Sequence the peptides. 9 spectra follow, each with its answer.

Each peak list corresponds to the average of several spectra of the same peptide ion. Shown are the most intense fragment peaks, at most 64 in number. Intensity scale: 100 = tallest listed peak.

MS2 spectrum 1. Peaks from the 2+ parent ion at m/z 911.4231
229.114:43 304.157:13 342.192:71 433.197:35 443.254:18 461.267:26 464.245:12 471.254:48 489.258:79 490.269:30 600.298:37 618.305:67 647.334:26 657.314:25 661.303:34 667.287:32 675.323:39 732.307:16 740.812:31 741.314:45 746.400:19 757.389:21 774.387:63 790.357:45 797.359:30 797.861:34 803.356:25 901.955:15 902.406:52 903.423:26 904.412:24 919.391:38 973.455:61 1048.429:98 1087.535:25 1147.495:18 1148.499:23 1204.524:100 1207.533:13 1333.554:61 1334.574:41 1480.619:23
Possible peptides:
1. EVLFEGVEEEVEEER: almost certain, 99%
Fragment ions:
229.114 43 b2
304.157 13 y2
342.192 71 b3
433.197 35 y3
443.254 18 unknown
461.267 26 a4
464.245 12 unknown
471.254 48 b4-H2O
489.258 79 b4
490.269 30 b4 13C
600.298 37 b5-H2O
618.305 67 b5
647.334 26 a6
657.314 25 b6-H2O
661.303 34 y5
667.287 32 y11^2
675.323 39 b6
732.307 16 y12-NH3^2
740.812 31 y12^2
741.314 45 y12^2 13C
746.400 19 a7
757.389 21 unknown
774.387 63 b7
790.357 45 y6
797.359 30 y13^2
797.861 34 y13^2 13C
803.356 25 unknown
901.955 15 unknown
902.406 52 precursor-H2O^2
903.423 26 b8
904.412 24 b8 13C
919.391 38 y7
973.455 61 unknown
1048.429 98 y8
1087.535 25 unknown
1147.495 18 y9
1148.499 23 y9 13C
1204.524 100 y10
1207.533 13 unknown
1333.554 61 y11
1334.574 41 y11 13C
1480.619 23 y12

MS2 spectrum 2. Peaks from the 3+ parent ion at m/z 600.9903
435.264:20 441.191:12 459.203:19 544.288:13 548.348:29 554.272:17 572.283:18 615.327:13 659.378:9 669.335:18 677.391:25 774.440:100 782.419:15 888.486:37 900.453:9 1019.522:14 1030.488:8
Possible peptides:
1. ESIELPLMNPELFLR: almost certain, 99%
Fragment ions:
435.264 20 y3
441.191 12 b4-H2O
459.203 19 b4
544.288 13 a5
548.348 29 y4
554.272 17 b5-H2O
572.283 18 b5
615.327 13 y10^2
659.378 9 y5-H2O
669.335 18 b6
677.391 25 y5
774.440 100 y6
782.419 15 b7
888.486 37 y7
900.453 9 unknown
1019.522 14 y8
1030.488 8 unknown

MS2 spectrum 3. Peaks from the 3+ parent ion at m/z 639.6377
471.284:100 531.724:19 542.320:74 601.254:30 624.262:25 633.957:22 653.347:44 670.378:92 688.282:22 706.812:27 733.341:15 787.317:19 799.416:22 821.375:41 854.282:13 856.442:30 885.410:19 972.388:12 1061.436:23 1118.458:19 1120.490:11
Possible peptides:
1. FQTKPDGDGDGEQAPGGLK: highly likely, 90%
Fragment ions:
471.284 100 y5
531.724 19 unknown
542.320 74 y6
601.254 30 unknown
624.262 25 b12^2
633.957 22 precursor-NH3^3
653.347 44 y7-NH3
670.378 92 y7
688.282 22 b13^2
706.812 27 y15^2
733.341 15 unknown
787.317 19 unknown
799.416 22 y8
821.375 41 y17^2
854.282 13 unknown
856.442 30 y9
885.410 19 y18^2
972.388 12 unknown
1061.436 23 b10
1118.458 19 b11
1120.490 11 unknown

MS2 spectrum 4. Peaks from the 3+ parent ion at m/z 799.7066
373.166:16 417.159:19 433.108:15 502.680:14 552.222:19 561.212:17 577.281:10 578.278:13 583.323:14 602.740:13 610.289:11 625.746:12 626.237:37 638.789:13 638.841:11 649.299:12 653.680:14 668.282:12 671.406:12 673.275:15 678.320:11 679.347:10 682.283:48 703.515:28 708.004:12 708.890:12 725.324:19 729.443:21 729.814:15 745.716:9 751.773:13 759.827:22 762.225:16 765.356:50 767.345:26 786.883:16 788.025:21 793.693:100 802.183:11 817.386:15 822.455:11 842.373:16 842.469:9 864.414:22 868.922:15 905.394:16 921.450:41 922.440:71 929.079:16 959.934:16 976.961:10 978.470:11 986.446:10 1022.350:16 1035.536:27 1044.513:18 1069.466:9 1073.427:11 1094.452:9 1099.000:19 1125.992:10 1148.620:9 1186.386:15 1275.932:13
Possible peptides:
1. EAEDSESHHVELLGVSTVSEDK: almost certain, 99%
Fragment ions:
373.166 16 y3-H2O
417.159 19 unknown
433.108 15 unknown
502.680 14 b9-H2O^2
552.222 19 b10-H2O^2
561.212 17 b10^2
577.281 10 y5
578.278 13 unknown
583.323 14 unknown
602.740 13 unknown
610.289 11 unknown
625.746 12 b11^2
626.237 37 unknown
638.789 13 unknown
638.841 11 y12^2
649.299 12 unknown
653.680 14 unknown
668.282 12 unknown
671.406 12 unknown
673.275 15 b12-H2O^2
678.320 11 y6
679.347 10 y13-H2O^2
682.283 48 b12^2
703.515 28 unknown
708.004 12 unknown
708.890 12 unknown
725.324 19 unknown
729.443 21 unknown
729.814 15 b13-H2O^2
745.716 9 unknown
751.773 13 unknown
759.827 22 unknown
762.225 16 unknown
765.356 50 y7
767.345 26 b14^2
786.883 16 unknown
788.025 21 unknown
793.693 100 precursor-H2O^3
802.183 11 unknown
817.386 15 unknown
822.455 11 unknown
842.373 16 unknown
842.469 9 unknown
864.414 22 y8
868.922 15 y16^2
905.394 16 unknown
921.450 41 y9
922.440 71 unknown
929.079 16 unknown
959.934 16 unknown
976.961 10 y18^2
978.470 11 unknown
986.446 10 unknown
1022.350 16 b9
1035.536 27 unknown
1044.513 18 unknown
1069.466 9 unknown
1073.427 11 unknown
1094.452 9 unknown
1099.000 19 y20^2
1125.992 10 b21^2
1148.620 9 unknown
1186.386 15 unknown
1275.932 13 unknown

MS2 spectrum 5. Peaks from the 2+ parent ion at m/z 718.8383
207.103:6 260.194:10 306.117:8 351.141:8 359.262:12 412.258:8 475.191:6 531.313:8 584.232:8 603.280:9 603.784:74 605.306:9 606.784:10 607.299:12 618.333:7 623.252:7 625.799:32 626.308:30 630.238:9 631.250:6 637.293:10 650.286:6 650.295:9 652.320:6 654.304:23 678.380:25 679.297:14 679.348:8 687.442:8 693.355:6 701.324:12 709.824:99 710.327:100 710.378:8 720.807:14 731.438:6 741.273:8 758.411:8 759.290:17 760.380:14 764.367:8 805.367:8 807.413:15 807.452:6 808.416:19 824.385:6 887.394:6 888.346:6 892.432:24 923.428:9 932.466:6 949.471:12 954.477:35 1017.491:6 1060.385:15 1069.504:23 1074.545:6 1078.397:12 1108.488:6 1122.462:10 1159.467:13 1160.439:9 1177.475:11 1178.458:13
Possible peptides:
1. ETHDFEFGDVLK: almost certain, 99%
Fragment ions:
207.103 6 unknown
260.194 10 y2
306.117 8 unknown
351.141 8 unknown
359.262 12 y3
412.258 8 unknown
475.191 6 unknown
531.313 8 y5
584.232 8 unknown
603.280 9 unknown
603.784 74 y10^2
605.306 9 unknown
606.784 10 unknown
607.299 12 unknown
618.333 7 unknown
623.252 7 unknown
625.799 32 unknown
626.308 30 unknown
630.238 9 b5
631.250 6 b5 13C
637.293 10 unknown
650.286 6 unknown
650.295 9 unknown
652.320 6 unknown
654.304 23 y11^2
678.380 25 y6
679.297 14 unknown
679.348 8 unknown
687.442 8 unknown
693.355 6 unknown
701.324 12 unknown
709.824 99 precursor-H2O^2
710.327 100 precursor-NH3^2
710.378 8 unknown
720.807 14 unknown
731.438 6 unknown
741.273 8 b6-H2O
758.411 8 unknown
759.290 17 b6
760.380 14 unknown
764.367 8 unknown
805.367 8 unknown
807.413 15 y7
807.452 6 unknown
808.416 19 unknown
824.385 6 unknown
887.394 6 unknown
888.346 6 b7-H2O
892.432 24 unknown
923.428 9 unknown
932.466 6 unknown
949.471 12 unknown
954.477 35 y8
1017.491 6 unknown
1060.385 15 b9-H2O
1069.504 23 y9
1074.545 6 unknown
1078.397 12 b9
1108.488 6 unknown
1122.462 10 unknown
1159.467 13 b10-H2O
1160.439 9 unknown
1177.475 11 b10
1178.458 13 unknown

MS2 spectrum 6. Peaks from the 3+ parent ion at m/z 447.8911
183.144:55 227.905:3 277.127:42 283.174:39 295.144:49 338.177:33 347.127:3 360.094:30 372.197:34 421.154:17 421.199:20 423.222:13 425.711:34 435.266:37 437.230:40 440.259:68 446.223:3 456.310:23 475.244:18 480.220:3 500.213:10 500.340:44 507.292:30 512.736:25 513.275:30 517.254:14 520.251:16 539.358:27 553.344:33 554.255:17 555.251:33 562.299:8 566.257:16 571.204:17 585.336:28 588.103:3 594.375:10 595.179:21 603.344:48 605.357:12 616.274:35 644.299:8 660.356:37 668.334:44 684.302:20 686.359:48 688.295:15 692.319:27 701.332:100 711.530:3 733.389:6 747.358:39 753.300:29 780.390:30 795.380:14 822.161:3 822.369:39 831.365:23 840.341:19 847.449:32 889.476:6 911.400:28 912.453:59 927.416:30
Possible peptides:
1. GLFPPEPEHYR: highly likely, 90%
Fragment ions:
183.144 55 unknown
227.905 3 unknown
277.127 42 unknown
283.174 39 unknown
295.144 49 unknown
338.177 33 y2
347.127 3 unknown
360.094 30 unknown
372.197 34 unknown
421.154 17 unknown
421.199 20 unknown
423.222 13 unknown
425.711 34 unknown
435.266 37 unknown
437.230 40 unknown
440.259 68 unknown
446.223 3 unknown
456.310 23 unknown
475.244 18 unknown
480.220 3 unknown
500.213 10 unknown
500.340 44 unknown
507.292 30 unknown
512.736 25 y8^2
513.275 30 unknown
517.254 14 unknown
520.251 16 unknown
539.358 27 unknown
553.344 33 unknown
554.255 17 unknown
555.251 33 unknown
562.299 8 unknown
566.257 16 unknown
571.204 17 unknown
585.336 28 unknown
588.103 3 unknown
594.375 10 unknown
595.179 21 unknown
603.344 48 unknown
605.357 12 unknown
616.274 35 unknown
644.299 8 unknown
660.356 37 unknown
668.334 44 unknown
684.302 20 y5-NH3
686.359 48 unknown
688.295 15 unknown
692.319 27 unknown
701.332 100 y5
711.530 3 unknown
733.389 6 unknown
747.358 39 unknown
753.300 29 unknown
780.390 30 unknown
795.380 14 unknown
822.161 3 unknown
822.369 39 unknown
831.365 23 unknown
840.341 19 unknown
847.449 32 unknown
889.476 6 unknown
911.400 28 unknown
912.453 59 unknown
927.416 30 y7

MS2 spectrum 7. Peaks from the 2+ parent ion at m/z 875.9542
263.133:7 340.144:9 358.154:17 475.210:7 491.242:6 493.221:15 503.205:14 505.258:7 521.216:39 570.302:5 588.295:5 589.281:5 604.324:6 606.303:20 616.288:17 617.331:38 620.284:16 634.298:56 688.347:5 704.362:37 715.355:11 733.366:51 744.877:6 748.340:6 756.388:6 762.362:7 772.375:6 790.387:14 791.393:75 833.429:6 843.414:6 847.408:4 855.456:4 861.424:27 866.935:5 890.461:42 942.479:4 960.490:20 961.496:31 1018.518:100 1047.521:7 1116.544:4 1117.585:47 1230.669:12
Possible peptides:
1. ELDYLVGAVSSPTRPF: almost certain, 99%
Fragment ions:
263.133 7 y2
340.144 9 b3-H2O
358.154 17 b3
475.210 7 unknown
491.242 6 DYLV internal
493.221 15 a4
503.205 14 b4-H2O
505.258 7 LDYL internal
521.216 39 b4
570.302 5 unknown
588.295 5 unknown
589.281 5 unknown
604.324 6 unknown
606.303 20 a5
616.288 17 b5-H2O
617.331 38 y5
620.284 16 unknown
634.298 56 b5
688.347 5 unknown
704.362 37 y6
715.355 11 b6-H2O
733.366 51 b6
744.877 6 b14^2
748.340 6 unknown
756.388 6 unknown
762.362 7 unknown
772.375 6 b7-H2O
790.387 14 b7
791.393 75 y7
833.429 6 a8
843.414 6 b8-H2O
847.408 4 unknown
855.456 4 unknown
861.424 27 b8
866.935 5 precursor-H2O^2
890.461 42 y8
942.479 4 b9-H2O
960.490 20 b9
961.496 31 y9
1018.518 100 y10
1047.521 7 b10
1116.544 4 b11-H2O
1117.585 47 y11
1230.669 12 y12

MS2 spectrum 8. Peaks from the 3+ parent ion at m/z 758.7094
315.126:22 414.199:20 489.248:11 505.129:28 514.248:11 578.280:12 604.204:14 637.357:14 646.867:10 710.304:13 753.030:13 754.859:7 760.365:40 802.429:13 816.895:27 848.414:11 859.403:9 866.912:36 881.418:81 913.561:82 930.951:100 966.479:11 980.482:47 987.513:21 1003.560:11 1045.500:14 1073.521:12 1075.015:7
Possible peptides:
1. GAGEVVEEEEELVFRPEEVK: highly likely, 90%
Fragment ions:
315.126 22 b4
414.199 20 b5
489.248 11 unknown
505.129 28 unknown
514.248 11 unknown
578.280 12 unknown
604.204 14 unknown
637.357 14 unknown
646.867 10 unknown
710.304 13 unknown
753.030 13 precursor-NH3^3
754.859 7 unknown
760.365 40 unknown
802.429 13 unknown
816.895 27 y13^2
848.414 11 unknown
859.403 9 unknown
866.912 36 unknown
881.418 81 y14^2
913.561 82 unknown
930.951 100 y15^2
966.479 11 unknown
980.482 47 y16^2
987.513 21 unknown
1003.560 11 y8
1045.500 14 unknown
1073.521 12 y18^2
1075.015 7 unknown

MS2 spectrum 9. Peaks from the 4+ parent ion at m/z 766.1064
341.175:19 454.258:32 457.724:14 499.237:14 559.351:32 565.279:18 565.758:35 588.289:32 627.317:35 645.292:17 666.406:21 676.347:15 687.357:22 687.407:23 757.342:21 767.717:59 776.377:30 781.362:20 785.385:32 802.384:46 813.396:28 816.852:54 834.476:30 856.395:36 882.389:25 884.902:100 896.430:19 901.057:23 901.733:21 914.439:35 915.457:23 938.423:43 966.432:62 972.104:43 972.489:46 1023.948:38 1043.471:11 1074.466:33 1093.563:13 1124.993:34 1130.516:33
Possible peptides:
1. FTIGHAWTTDYGC(+57.02)SDKEEEFQWLIK: almost certain, 99%
Fragment ions:
341.175 19 unknown
454.258 32 unknown
457.724 14 b8^2
499.237 14 b9-H2O^2
559.351 32 y4
565.279 18 unknown
565.758 35 b10^2
588.289 32 unknown
627.317 35 b6
645.292 17 unknown
666.406 21 unknown
676.347 15 unknown
687.357 22 unknown
687.407 23 y5
757.342 21 unknown
767.717 59 unknown
776.377 30 y12^2
781.362 20 unknown
785.385 32 unknown
802.384 46 unknown
813.396 28 b7
816.852 54 unknown
834.476 30 y6
856.395 36 y13^2
882.389 25 unknown
884.902 100 y14^2
896.430 19 b8-H2O
901.057 23 unknown
901.733 21 unknown
914.439 35 b8
915.457 23 b8 13C
938.423 43 y23^3
966.432 62 y15^2
972.104 43 y24^3
972.489 46 unknown
1023.948 38 y16^2
1043.471 11 unknown
1074.466 33 y17^2
1093.563 13 unknown
1124.993 34 y18^2
1130.516 33 b10

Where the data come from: Derived from Zea mays. The technique used to fragment the peptides was CID.